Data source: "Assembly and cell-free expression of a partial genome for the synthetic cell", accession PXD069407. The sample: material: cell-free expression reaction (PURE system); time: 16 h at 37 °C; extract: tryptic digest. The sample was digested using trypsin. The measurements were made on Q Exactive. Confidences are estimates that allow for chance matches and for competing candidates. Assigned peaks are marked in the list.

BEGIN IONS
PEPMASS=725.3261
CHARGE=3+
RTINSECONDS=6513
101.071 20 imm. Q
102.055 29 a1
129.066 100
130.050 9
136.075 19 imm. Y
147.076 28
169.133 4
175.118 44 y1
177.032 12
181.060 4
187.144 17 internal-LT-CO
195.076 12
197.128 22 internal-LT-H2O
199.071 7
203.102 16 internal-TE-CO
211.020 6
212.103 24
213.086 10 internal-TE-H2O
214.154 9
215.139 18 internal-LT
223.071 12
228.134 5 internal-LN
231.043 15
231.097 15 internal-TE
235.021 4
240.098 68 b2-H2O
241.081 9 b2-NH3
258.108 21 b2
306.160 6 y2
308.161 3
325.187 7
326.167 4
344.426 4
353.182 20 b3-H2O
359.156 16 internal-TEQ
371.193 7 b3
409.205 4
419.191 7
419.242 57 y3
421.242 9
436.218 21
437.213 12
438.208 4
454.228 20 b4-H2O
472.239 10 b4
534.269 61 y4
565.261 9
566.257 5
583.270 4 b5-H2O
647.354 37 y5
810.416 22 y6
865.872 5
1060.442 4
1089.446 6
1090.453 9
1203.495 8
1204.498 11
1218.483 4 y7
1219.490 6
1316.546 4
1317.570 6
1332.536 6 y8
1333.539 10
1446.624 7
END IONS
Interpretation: EQLTEQLNC[Glutathione]YLDLMR
Confidence: 90%
Mods: glutathionylation on C9
Molecular formula: C89H144N24O33S3
Precursor error: +3.4 ppm
Explained intensity: 59%
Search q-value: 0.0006
Protein: Glycerol-3-phosphate acyltransferase (plsB, P58130)
Protein positions: 543-557
Observed mass: 2172.956 Da
Order not shown by the fragments: E1-Q2, E5-L7